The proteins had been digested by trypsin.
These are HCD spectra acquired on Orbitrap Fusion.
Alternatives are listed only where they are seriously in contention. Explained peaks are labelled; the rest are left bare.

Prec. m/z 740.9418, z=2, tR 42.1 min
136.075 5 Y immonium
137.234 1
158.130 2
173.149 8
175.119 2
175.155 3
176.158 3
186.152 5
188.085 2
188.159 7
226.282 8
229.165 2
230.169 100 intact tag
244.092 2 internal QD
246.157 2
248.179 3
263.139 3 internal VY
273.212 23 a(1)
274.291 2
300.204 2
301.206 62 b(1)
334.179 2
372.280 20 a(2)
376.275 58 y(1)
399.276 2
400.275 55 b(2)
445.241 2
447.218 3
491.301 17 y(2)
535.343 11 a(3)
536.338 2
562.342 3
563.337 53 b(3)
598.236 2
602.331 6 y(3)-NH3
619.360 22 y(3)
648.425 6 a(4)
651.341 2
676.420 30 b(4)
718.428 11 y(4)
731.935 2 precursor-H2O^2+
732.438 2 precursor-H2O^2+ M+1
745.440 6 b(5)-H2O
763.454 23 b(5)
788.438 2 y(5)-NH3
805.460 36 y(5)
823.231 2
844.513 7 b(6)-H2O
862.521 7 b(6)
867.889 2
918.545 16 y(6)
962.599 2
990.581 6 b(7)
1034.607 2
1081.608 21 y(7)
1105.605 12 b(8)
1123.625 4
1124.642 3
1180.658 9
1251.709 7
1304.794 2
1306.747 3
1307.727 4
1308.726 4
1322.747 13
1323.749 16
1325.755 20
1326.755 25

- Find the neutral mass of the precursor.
  That works out to 1479.869 Da: (m/z − 1.00728) × 2.

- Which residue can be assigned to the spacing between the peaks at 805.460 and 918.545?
  Spacing 113.085 -> leucine or isoleucine (L/I), residue mass 113.084.

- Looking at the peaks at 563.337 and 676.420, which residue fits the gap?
  That is a gap of 113.083, so it matches leucine or isoleucine (L/I) (residue mass 113.084).

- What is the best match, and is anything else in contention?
  [TMT6plex]-AVYISVQDK[TMT6plex]
Confidence: firm, 99%

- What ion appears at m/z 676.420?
  Identity of m/z 676.420: b(4) - the first 4 residues (AVYI), charge 1+.

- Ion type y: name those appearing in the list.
  y1, y2, y3, y4, y5, y6 and y7.

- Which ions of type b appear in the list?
  b1, b2, b3, b4, b5, b6, b7 and b8.

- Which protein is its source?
  Protein PBDC1 (PBDC1, Q9BVG4), residues 157 to 165.